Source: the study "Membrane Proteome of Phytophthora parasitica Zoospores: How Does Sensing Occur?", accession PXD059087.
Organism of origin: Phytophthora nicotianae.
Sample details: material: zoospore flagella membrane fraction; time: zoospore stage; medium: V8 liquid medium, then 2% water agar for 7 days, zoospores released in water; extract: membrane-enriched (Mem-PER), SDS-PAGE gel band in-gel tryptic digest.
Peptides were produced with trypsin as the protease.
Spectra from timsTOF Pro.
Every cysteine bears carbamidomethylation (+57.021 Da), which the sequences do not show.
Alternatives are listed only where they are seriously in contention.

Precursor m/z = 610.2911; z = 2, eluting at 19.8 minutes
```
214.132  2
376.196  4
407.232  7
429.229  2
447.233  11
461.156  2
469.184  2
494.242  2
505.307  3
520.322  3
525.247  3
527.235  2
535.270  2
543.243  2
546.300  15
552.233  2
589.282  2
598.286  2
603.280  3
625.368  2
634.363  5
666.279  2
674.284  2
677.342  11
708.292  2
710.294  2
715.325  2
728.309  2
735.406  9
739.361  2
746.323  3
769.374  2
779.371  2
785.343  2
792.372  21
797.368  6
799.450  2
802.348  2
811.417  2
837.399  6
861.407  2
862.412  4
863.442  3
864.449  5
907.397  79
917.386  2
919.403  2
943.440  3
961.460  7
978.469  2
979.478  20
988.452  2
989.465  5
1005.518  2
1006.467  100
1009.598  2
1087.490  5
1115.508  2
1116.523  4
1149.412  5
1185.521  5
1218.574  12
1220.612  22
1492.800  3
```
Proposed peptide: NVVDDMVASNR
Match confidence: 99%
PTMs: none | Elemental formula: C48H82N16O19S | Theoretical neutral mass: 1218.5663 Da | Mass error: +1.1 ppm | Share of listed intensity explained: 54% | Residues the ladder does not order: N1-V2, S9-R11
Peak assignments:
  376.196 y3
  447.233 y4
  543.243 b5
  546.300 y5
  674.284 b6
  677.342 y6
  792.372 y7
  907.397 y8
  988.452 y9-H2O
  1006.467 y9